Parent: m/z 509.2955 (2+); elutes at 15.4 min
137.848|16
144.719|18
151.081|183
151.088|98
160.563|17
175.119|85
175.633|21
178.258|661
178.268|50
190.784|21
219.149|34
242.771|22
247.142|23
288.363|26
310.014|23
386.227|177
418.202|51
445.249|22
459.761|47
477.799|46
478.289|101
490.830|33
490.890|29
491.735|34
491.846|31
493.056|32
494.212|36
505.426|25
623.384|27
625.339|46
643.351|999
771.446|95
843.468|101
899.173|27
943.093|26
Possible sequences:
- VFKPKGADR (0.99)
Elemental formula: C46H76N14O12 | Mass error: -0.3 ppm | Precursor neutral mass: 1016.576 Da | Order not shown by the fragments: P4-K5, G6-D8
Fragment matches:
mz,ion
175.119,y1
219.149,a2
247.142,b2
386.227,y7^2+
418.202,y4
459.761,y8^2+
625.339,y6-18
643.351,y6
771.446,y7
843.468,b8

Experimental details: The sample comes from Homo sapiens. Immunopeptidomics atlas of medulloblastoma: HLA class I and class II peptides were immunoprecipitated from tumors of patients and sequenced by LC-MS/MS to find tumor-associated antigens, compared against a benign immunopeptidome database and integrated with transcriptomic and epigenetic data. Each tumor gives HLA class I and, for some, class II eluates, often with repeated injections. Sample conditions: material: brain tumor tissue; clinical group: medulloblastoma; extract: HLA class I immunoprecipitation (W6/32). Digestion enzyme: none used. Recorded with CID fragmentation (instrument: Orbitrap Fusion Lumos).